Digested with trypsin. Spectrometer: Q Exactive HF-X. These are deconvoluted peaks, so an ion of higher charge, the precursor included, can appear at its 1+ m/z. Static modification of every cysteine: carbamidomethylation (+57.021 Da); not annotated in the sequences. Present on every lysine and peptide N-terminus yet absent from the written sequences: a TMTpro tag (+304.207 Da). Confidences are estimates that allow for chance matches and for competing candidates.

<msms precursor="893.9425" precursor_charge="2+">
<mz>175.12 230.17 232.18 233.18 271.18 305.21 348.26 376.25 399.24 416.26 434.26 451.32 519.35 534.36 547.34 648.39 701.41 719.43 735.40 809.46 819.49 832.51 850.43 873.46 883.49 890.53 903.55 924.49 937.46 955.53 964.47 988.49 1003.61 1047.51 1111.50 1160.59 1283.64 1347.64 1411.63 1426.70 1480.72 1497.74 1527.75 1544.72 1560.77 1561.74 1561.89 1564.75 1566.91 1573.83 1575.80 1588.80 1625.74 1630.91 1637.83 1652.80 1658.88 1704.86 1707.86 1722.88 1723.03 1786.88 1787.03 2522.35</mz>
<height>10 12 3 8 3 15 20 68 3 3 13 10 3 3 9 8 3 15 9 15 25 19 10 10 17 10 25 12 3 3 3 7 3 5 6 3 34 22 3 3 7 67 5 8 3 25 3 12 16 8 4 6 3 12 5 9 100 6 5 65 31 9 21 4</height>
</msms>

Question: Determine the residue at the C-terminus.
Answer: The residue is arginine (R).

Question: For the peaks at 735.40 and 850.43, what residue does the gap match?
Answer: The two peaks differ by 115.03; this matches aspartate (D), residue mass 115.03.

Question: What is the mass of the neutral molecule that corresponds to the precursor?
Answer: The value is 1785.870 Da, the product of (m/z − 1.00728) and 2.

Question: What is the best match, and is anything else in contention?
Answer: APFDDNM(ox)LM(ox)QIR
Match confidence: 99%
Other possibilities: -

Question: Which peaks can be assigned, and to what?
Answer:
- 376.25: b1
- 1347.64: y11-CH4SO
- 348.26: a1
- 305.21: cleaved tag
- 175.12: y1
- 873.46: y7-CH4SO
- 850.43: b5
- 735.40: b4
- 1786.88: p
- 988.49: y8-CH4SO
- 1111.50: b7
- 1047.51: b7-CH4SO
- 1411.63: y11
- 399.24: y3-NH3
- 1160.59: b8-CH4SO
- 271.18: y2-NH3
- 964.47: b6
- 416.26: y3
- 937.46: y7

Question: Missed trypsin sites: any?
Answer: Missed sites: 0.

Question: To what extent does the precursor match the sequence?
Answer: theoretical_mz=893.9430; error=-0.6 ppm.

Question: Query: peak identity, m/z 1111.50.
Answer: Ion b7 is the peak at m/z 1111.50: the first 7 residues (APFDDNM), charge 1+.